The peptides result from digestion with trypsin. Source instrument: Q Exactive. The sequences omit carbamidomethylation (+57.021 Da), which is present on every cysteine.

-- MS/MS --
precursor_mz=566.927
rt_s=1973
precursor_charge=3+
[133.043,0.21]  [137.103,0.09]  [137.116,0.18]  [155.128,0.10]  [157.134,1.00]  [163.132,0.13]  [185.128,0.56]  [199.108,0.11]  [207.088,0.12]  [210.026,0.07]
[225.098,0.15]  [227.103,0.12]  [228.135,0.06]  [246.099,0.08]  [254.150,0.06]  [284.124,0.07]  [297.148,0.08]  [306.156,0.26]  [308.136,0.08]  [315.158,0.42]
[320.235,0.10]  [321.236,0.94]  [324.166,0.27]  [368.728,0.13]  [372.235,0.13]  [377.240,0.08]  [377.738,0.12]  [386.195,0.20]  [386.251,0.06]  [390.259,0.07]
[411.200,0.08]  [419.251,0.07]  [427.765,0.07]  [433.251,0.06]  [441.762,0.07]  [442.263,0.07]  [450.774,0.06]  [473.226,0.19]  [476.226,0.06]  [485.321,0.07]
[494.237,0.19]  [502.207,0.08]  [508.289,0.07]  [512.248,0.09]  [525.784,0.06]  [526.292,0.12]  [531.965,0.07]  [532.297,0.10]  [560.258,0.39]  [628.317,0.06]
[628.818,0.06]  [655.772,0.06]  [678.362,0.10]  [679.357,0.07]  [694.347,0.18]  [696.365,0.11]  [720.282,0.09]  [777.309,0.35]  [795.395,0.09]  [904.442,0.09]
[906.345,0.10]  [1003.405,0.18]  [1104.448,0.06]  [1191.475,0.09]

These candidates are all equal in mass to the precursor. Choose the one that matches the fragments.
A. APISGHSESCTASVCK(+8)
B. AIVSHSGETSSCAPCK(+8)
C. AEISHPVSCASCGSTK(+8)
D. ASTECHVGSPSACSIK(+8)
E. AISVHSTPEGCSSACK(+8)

Final answer: E, AISVHSTPEGCSSACK(+8). The b and y ion matches total 2 for A, 6 for B, 2 for C, 1 for D and 15 for E.

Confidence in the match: confident, 99%
Fragment ions: 133.043 (imm C(cam)), 137.116 (y1-H2O+), 155.128 (y1+), 157.134 (a2+), 185.128 (b2+), 199.108 (internal-TP), 207.088 (internal-HS-H2O), 225.098 (internal-HS), 227.103 (internal-PE), 254.150 (b3-H2O+), 284.124 (internal-PEG), 297.148 (y2-H2O+), 306.156 (internal-SVH-H2O), 315.158 (y2+), 324.166 (internal-SVH), 386.195 (y3+), 411.200 (internal-SVHS), 473.226 (y4+), 502.207 (y9++), 508.289 (b5+), 560.258 (y5+), 655.772 (y12-H2O++), 678.362 (b7-H2O+), 696.365 (b7+), 720.282 (y6+), 777.309 (y7+), 904.442 (b9-H2O+), 906.345 (y8+), 1003.405 (y9+), 1104.448 (y10+), 1191.475 (y11+)